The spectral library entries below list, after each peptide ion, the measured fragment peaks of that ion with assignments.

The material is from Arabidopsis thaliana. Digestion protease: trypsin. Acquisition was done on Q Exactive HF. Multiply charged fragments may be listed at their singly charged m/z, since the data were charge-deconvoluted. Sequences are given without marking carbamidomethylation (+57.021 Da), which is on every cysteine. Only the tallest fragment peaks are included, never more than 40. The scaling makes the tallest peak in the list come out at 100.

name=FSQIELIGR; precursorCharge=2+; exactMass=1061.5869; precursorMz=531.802
m/z: 84.045; Int: 16 imm E-18
m/z: 84.081; Int: 17
m/z: 86.097; Int: 100 imm L/I
m/z: 101.071; Int: 47 imm Q
m/z: 110.072; Int: 11
m/z: 120.081; Int: 89 imm F
m/z: 129.102; Int: 75
m/z: 130.087; Int: 10
m/z: 136.076; Int: 15
m/z: 143.118; Int: 14
m/z: 147.113; Int: 16
m/z: 157.133; Int: 29
m/z: 159.091; Int: 7
m/z: 175.119; Int: 20 y1
m/z: 185.129; Int: 11
m/z: 185.164; Int: 7
m/z: 187.144; Int: 14
m/z: 199.181; Int: 8
m/z: 207.113; Int: 28 a2
m/z: 213.086; Int: 9
m/z: 215.138; Int: 11
m/z: 216.098; Int: 15 internal-SQ
m/z: 232.141; Int: 26 y2
m/z: 235.106; Int: 13 b2
m/z: 242.186; Int: 8
m/z: 294.180; Int: 7 y5^2
m/z: 318.156; Int: 14
m/z: 345.156; Int: 16 b3-18
m/z: 345.224; Int: 15 y3
m/z: 363.165; Int: 8 b3
m/z: 419.121; Int: 7
m/z: 458.308; Int: 22 y4
m/z: 587.351; Int: 64 y5
m/z: 700.435; Int: 58 y6
m/z: 712.293; Int: 32
m/z: 810.482; Int: 31 y7-18
m/z: 811.463; Int: 7 y7-17
m/z: 828.495; Int: 22 y7
m/z: 915.528; Int: 17 y8
m/z: 1120.512; Int: 15
Confidence: high, 99%

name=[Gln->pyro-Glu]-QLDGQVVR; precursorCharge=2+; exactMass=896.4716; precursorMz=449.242
m/z: 70.066; Int: 13
m/z: 72.081; Int: 22 imm V
m/z: 84.081; Int: 9
m/z: 86.097; Int: 93 imm L/I
m/z: 88.040; Int: 18 imm D
m/z: 104.053; Int: 46
m/z: 120.081; Int: 68
m/z: 129.102; Int: 14
m/z: 136.076; Int: 30
m/z: 147.113; Int: 10
m/z: 160.079; Int: 35
m/z: 173.055; Int: 9 internal-DG
m/z: 175.119; Int: 86 y1
m/z: 190.082; Int: 10
m/z: 191.117; Int: 24
m/z: 197.128; Int: 100 a2
m/z: 205.100; Int: 28
m/z: 215.085; Int: 10
m/z: 219.112; Int: 12
m/z: 225.123; Int: 42 b2
m/z: 233.095; Int: 13
m/z: 274.187; Int: 66 y2
m/z: 283.103; Int: 11
m/z: 301.113; Int: 15 internal-DGQ
m/z: 322.187; Int: 40
m/z: 340.149; Int: 20 b3
m/z: 373.255; Int: 80 y3
m/z: 397.169; Int: 9 b4
m/z: 414.199; Int: 11 internal-LDGQ
m/z: 484.290; Int: 10 y4-17
m/z: 501.313; Int: 17 y4
m/z: 541.311; Int: 13 y5-17
m/z: 552.241; Int: 18
m/z: 558.336; Int: 33 y5
m/z: 559.309; Int: 10
m/z: 563.332; Int: 13
m/z: 665.326; Int: 26
m/z: 673.362; Int: 27 y6
m/z: 678.357; Int: 23
m/z: 766.371; Int: 19
Confidence: high, 99%